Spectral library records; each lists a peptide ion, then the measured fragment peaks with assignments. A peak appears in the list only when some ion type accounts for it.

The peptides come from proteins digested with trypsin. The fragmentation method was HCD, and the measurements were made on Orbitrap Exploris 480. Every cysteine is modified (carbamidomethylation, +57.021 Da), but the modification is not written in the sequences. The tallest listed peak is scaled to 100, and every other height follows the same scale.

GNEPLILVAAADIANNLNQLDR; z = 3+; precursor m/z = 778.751
143.081,13 [AA internal]
155.045,31 [b2-NH3]
172.071,76 [b2]
175.119,42 [y1]
183.149,18 [PL-CO internal]
211.144,38 [PL internal]
213.159,9 [LV internal]
227.175,7 [LI internal]
258.108,13 [AAD internal]
284.087,28 [b3-NH3]
284.197,8 [LVA internal]
290.146,23 [y2]
301.114,29 [b3]
324.228,38 [PLI internal]
329.145,20 [AAAD internal]
371.192,8 [AADI internal]
381.139,12 [b4-NH3]
403.229,24 [y3]
437.311,28 [PLIL internal]
494.223,15 [b5-NH3]
511.251,13 [b5]
531.287,18 [y4]
536.380,20 [PLILV internal]
607.309,14 [b6-NH3]
607.416,16 [PLILVA internal]
624.335,31 [b6]
628.306,7 [y5-NH3]
645.331,77 [y5]
720.393,8 [b7-NH3]
737.417,16 [b7]
741.368,7 [y14-NH3++]
758.414,44 [y6]
819.464,8 [b8-NH3]
836.487,17 [b8]
872.456,37 [y7]
907.522,10 [b9]
969.474,22 [y8-NH3]
986.499,85 [y8]
1040.510,32 [y9-NH3]
1057.536,100 [y9]
1153.593,6 [y10-NH3]
1164.627,8 [b12]
1170.619,20 [y10]
1268.621,8 [y11-NH3]
1285.649,30 [y11]
1339.658,7 [y12-NH3]
1356.685,23 [y12]
1427.719,17 [y13]
1498.756,23 [y14]
1597.840,10 [y15]
Assignment confidence: secure, 99%

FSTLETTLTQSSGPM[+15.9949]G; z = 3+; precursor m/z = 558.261
120.081,100 [imm F]
127.086,6 [GP-CO internal]
155.081,7 [GP internal]
159.076,10 [y2-CH4SO]
187.144,26 [TL-CO internal]
197.128,10 [TL-H2O internal]
207.112,33 [a2]
215.139,22 [TL internal]
217.097,9 [b2-H2O]
223.075,17 [y2]
230.113,15 [TQ internal]
235.107,19 [b2]
243.134,8 [LE internal]
245.095,13 [PM[+15.9949] internal]
256.129,21 [y3-CH4SO]
302.116,7 [y3-H2O]
313.151,13 [y4-CH4SO]
318.144,24 [b3-H2O]
320.127,88 [y3]
326.169,7 [TLE-H2O internal]
336.154,6 [b3]
344.180,6 [TLE internal]
377.148,44 [y4]
389.148,7 [SGPM[+15.9949] internal]
400.182,8 [y5-CH4SO]
431.224,7 [b4-H2O]
449.238,6 [b4]
464.180,16 [y5]
487.213,13 [y6-CH4SO]
533.202,7 [y6-H2O]
551.213,16 [y6]
560.272,6 [b5-H2O]
578.280,11 [b5]
661.261,8 [y7-H2O]
661.320,9 [b6-H2O]
762.370,13 [b7-H2O]
Assignment confidence: secure, 98%